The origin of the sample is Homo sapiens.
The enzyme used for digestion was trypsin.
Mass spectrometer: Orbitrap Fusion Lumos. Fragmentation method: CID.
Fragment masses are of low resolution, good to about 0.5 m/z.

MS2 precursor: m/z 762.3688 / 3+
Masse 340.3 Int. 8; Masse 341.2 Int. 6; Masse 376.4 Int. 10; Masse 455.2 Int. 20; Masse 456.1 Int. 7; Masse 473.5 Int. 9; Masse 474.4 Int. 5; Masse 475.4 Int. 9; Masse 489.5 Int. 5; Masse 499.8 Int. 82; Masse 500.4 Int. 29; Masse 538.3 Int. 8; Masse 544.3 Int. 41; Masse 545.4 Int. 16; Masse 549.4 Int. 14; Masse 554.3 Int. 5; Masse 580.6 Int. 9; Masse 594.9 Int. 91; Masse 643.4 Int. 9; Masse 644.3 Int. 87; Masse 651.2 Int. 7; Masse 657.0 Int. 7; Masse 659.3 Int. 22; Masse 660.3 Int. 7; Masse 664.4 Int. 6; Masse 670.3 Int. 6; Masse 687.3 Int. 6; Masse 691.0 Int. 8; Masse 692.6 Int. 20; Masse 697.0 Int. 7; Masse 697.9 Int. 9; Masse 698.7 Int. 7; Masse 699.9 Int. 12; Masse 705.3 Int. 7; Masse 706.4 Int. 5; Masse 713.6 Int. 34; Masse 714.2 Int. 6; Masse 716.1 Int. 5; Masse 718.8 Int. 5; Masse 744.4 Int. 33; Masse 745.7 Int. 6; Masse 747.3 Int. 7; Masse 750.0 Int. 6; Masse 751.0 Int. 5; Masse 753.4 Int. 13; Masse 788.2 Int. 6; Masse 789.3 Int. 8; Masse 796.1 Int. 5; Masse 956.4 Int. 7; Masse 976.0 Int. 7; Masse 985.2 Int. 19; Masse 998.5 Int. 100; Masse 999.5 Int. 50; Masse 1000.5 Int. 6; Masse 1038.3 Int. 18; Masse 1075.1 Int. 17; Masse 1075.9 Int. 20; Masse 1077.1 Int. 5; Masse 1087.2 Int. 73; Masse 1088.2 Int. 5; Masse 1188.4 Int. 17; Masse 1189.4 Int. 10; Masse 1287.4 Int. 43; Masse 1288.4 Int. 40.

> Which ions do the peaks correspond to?
998.5 y7; 594.9 b8^2; 644.3 b9^2; 499.8 y7^2; 999.5 y7 13C; 1287.4 b9; 544.3 y3; 1288.4 b9 13C; 744.4 y11^2; 659.3 y4; 692.6 b10^2; 1188.4 b8; 545.4 y3 13C; 549.4 y8^2; 376.4 y1; 1189.4 b8 13C; 473.5 b6^2; 538.3 b7^2; 660.3 y4 13C; 714.2 a4; 670.3 y10^2

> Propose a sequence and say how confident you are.
(+229.16)-S(+79.97)DDDGFEIVPIEDPAK(+229.16) [99%]

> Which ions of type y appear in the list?
y1, y3, y4, y7, y8, y10 and y11.

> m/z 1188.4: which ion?
The peak at m/z 1188.4 is the ion b8, which here means the first 8 residues (SDDDGFEI), charge 1+.

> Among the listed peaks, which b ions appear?
b6, b7, b8, b9 and b10.

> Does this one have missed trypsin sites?
No.